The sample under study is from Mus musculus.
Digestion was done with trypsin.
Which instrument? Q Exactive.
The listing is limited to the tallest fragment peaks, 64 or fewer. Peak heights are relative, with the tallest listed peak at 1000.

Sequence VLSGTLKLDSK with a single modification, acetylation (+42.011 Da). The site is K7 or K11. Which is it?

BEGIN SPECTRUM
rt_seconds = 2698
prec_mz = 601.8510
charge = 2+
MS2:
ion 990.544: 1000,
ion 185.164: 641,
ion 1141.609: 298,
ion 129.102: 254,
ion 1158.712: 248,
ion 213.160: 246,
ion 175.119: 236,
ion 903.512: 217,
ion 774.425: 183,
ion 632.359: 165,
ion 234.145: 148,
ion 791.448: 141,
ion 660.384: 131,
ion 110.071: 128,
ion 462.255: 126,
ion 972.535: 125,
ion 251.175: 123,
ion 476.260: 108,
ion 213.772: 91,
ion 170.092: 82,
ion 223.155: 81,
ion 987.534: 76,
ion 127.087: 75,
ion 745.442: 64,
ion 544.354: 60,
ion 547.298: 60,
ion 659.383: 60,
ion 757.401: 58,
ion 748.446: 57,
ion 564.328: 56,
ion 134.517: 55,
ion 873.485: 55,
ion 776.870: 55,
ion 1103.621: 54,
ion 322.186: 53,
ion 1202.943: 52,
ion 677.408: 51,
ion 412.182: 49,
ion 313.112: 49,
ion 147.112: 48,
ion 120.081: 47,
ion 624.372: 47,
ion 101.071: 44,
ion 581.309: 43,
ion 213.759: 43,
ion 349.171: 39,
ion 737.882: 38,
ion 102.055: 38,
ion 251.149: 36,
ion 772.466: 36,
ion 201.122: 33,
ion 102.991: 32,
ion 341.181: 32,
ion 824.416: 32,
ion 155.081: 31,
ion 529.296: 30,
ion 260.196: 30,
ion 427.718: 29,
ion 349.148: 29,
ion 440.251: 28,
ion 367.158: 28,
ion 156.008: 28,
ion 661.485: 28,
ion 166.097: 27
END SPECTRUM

The modification is on K7: VLSGTLK[Acetyl]LDSK. Supporting ion data: y1 at 147.112, y2 at 234.145 and y4 at 462.255. Fit: K7, not K11.

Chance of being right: 0.99
Marked peaks: y1-H2O at 129.102 | y1 at 147.112 | a2 at 185.164 | int LS at 201.122 | b2 at 213.160 | y2 at 234.145 | y3 at 349.171 | b5-H2O at 440.251 | y4 at 462.255 | y5 at 632.359 | y6 at 745.442 | y8 at 903.512 | y9-H2O at 972.535 | y9 at 990.544 | y10 at 1103.621